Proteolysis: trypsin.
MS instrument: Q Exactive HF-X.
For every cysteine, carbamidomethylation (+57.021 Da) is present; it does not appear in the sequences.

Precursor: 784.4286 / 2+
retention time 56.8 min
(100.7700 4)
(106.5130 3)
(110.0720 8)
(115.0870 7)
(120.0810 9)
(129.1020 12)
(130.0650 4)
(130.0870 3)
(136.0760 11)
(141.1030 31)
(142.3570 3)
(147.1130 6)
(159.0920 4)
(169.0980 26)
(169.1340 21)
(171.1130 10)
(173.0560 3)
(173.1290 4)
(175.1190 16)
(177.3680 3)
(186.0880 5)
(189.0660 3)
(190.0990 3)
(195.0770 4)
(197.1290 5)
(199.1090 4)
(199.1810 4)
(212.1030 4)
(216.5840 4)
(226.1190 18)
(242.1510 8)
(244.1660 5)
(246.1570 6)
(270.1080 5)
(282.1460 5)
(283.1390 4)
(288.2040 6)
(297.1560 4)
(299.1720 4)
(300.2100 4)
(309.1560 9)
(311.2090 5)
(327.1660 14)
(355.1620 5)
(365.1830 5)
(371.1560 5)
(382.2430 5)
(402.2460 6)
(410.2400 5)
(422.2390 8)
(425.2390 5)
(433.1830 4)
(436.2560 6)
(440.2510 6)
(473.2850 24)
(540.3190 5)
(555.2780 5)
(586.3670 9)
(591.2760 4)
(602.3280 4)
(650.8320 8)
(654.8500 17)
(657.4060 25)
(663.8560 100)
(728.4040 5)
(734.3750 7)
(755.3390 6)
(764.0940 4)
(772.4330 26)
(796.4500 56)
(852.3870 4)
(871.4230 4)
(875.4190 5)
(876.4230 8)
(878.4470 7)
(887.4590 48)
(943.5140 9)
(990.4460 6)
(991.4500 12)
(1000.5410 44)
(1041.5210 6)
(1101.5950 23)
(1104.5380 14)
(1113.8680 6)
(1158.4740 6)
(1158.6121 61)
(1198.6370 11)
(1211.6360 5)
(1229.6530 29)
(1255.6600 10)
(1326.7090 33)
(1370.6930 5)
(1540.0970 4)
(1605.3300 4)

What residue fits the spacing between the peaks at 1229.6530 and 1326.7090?
The observed gap, 97.0560, agrees with the residue mass of proline (P), 97.0528.

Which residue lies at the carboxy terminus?
R, arginine.

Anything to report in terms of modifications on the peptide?
Negative.

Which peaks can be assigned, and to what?
y1 +R: 175.1190
y2 +L: 288.2040
y4 +GQ: 473.2850
y5 +I: 586.3670
y6 +A: 657.4060
y7 +D: 772.4330
y8 +D: 887.4590
y9 +L: 1000.5410
y10 +T: 1101.5950
y11 +G: 1158.6121
y12 +A: 1229.6530
y13 +P: 1326.7090
y13 2+: 663.8560
b3 +AGL: 242.1510
b5 +PA: 410.2400
y12-H2O: 1211.6360
y13-H2O 2+: 654.8500
a5: 382.2430
PA-CO internal: 141.1030
PA internal: 169.0980
GL internal: 171.1130
GQ internal: 186.0880
PAG internal: 226.1190
IGQ internal: 299.1720
PAGT internal: 327.1660
PAGTL internal: 440.2510
PAGTLD internal: 555.2780

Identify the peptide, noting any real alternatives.
1. AGLPAGTLDDAIGQLR | 99%
Apparently also in the isolation window: TPDGPTGFPPGLWAR/2 at m/z 784.90, with b2 199.1090, y2 246.1570, b4 371.1560, y7 796.4500, y8 943.5140, y11 1198.6370, y12 1255.6600, y13 1370.6930